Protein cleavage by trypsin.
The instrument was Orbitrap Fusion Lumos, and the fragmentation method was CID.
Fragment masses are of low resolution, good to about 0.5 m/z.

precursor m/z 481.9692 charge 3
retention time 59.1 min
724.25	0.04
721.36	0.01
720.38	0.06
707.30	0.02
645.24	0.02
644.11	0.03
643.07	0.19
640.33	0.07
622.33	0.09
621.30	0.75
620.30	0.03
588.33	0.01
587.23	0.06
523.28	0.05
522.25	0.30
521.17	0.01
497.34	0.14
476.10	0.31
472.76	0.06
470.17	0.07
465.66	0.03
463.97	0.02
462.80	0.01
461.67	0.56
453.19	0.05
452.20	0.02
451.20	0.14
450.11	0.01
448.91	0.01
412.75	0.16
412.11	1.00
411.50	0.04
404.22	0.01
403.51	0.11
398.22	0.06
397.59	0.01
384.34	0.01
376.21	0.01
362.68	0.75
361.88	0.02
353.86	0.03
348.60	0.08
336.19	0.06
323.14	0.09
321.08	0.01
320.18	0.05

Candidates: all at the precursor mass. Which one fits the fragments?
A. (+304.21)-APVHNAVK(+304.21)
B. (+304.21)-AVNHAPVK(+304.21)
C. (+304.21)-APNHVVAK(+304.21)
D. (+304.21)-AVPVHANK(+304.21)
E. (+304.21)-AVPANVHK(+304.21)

Option C. For the b and y ions, the match counts are 5 for A, 3 for B, 11 for C, 3 for D and 5 for E.

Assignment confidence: secure
Peak assignments:
b4++ 362.68
b5++ 412.11
y1+ 451.20
y1+ 13C 452.20
b6++ 461.67
p-H2O+++ 476.10
b7++ 497.34
y2+ 522.25
y2+ 13C 523.28
b3+ 587.23
b3+ 13C 588.33
y3+ 621.30
y3+ 13C 622.33
y4+ 720.38
y4+ 13C 721.36
b4+ 724.25